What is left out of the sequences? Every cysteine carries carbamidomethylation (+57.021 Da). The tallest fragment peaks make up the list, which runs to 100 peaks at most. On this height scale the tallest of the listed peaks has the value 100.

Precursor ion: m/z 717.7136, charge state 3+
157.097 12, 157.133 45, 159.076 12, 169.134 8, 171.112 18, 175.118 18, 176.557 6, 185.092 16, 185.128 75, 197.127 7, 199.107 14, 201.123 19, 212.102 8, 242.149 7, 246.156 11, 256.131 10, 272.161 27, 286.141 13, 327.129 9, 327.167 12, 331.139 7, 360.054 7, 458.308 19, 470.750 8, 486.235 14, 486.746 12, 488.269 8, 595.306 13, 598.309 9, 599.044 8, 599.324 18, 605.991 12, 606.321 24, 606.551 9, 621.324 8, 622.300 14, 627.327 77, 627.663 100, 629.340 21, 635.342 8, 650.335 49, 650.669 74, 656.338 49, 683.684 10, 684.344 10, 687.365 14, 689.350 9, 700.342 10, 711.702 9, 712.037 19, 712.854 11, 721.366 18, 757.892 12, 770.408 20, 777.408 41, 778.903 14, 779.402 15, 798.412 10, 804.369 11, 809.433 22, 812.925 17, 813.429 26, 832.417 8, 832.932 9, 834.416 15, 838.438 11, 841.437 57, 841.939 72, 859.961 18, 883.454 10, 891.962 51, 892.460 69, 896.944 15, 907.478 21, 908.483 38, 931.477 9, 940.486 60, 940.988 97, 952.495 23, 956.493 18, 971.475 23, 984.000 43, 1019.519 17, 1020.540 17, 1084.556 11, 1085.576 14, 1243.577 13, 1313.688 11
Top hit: LASPTGALQDILHM[Oxidation]NDVLAR
P(correct): 99%
Other possibilities: none close
Modifications: oxidation on M14
Chemical formula: C92H155N27O30S
Theoretical neutral mass: 2150.1154 Da
Mass error: +1.7 ppm
Bonds covered: 15 of 19
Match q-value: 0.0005
Measured neutral mass: 2150.119 Da
Fragment matches: y1+ at 175.118, y2+ at 246.156, y4+ at 458.308, y7+ at 834.416, y8+ at 971.475, y8++ at 486.235, y9+ at 1084.556, y10++ at 599.324, y13++ at 777.408, y14++ at 812.925, y15++ at 841.437, y16++ at 891.962, y17++ at 940.486, y17+++ at 627.327, y18++ at 984.000, y18+++ at 656.338, y19++ at 1019.519, b2+ at 185.128, b3+ at 272.161, b17++ at 896.944, y8-CH4SO+ at 907.478, y15-CH4SO++ at 809.433, y15-NH3++ at 832.932, y16-CH4SO++ at 859.961, y16-NH3++ at 883.454, y17-CH4SO++ at 908.483, y17-H2O++ at 931.477, a2+ at 157.133, p-H2O+++ at 711.702, p-NH3+++ at 712.037, GAL internal at 242.149, ASP internal at 256.131, SPT internal at 286.141, PTGA internal at 327.167, y17+++ iso1 at 627.663, y14++ iso1 at 813.429, y15++ iso1 at 841.939, y16++ iso1 at 892.460, y17++ iso1 at 940.988

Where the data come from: Species: Arabidopsis thaliana. Digest: trypsin.